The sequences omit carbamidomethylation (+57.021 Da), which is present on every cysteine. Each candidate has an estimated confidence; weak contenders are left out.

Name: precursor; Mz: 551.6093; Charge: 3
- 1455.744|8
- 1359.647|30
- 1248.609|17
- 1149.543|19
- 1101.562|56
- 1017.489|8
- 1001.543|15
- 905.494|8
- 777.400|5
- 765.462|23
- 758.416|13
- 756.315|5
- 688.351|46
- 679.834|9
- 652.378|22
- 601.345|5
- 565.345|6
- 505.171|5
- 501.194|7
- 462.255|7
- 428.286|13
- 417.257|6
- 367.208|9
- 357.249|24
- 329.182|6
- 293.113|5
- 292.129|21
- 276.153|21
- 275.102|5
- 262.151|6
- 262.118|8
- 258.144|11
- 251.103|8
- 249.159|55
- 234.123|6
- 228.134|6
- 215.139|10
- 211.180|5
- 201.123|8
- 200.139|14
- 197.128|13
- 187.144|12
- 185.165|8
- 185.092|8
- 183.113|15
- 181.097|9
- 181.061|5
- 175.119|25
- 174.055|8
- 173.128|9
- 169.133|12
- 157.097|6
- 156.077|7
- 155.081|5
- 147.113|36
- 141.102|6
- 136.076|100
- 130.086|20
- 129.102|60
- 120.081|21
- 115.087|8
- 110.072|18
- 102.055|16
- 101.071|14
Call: LYQVDW(diox)KPESVEK
Posterior probability: 90%
Chemical formula: C75H113N17O25 | Calculated mass: 1651.8094 Da | Bond coverage: 6 of 12 | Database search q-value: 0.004
Ion assignments:
imm Y: 136.076
y1-H2O: 129.102
a2: 249.159
y6: 688.351
y1: 147.113
b11-H2O: 1359.647
y2: 276.153
y1-NH3: 130.086
y9: 1149.543
y10: 1248.609
imm E: 102.055
imm Q: 101.071
y2-H2O: 258.144
y11-H2O++: 679.834
y8-NH3: 1017.489
y4: 462.255

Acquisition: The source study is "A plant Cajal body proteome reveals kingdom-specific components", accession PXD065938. Source organism: Nicotiana benthamiana. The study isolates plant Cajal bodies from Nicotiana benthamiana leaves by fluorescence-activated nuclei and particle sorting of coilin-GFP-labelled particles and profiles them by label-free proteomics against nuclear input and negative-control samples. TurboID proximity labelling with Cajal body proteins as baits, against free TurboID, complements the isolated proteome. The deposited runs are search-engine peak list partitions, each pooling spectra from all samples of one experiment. Sample conditions: material: leaf; extract: streptavidin-enriched biotinylated proteins; treatment: biotin labelling; method: Q Exactive HF, top7; pooled peak list. The proteins underwent trypsin digestion. The peak lists were processed by MaxQuant, which moves fragments of known charge to their 1+ m/z.